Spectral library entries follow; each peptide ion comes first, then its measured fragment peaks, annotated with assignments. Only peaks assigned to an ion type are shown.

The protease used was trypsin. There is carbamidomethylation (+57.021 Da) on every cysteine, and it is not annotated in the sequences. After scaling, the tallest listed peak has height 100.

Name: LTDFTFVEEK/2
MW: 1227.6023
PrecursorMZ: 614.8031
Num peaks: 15
358.173 5 int. FVE-H2O
376.185 6 int. FVE
387.183 5 y3-H2O
405.197 29 y3
465.196 10 int. TDFT
504.261 51 y4
549.262 5 y9-H2O++
578.280 13 b5
606.298 13 parent-NH3++
651.331 47 y5
752.380 59 y6
899.447 44 y7
1014.474 100 y8
1097.507 6 y9-H2O
1115.526 47 y9
Conf.: 0.99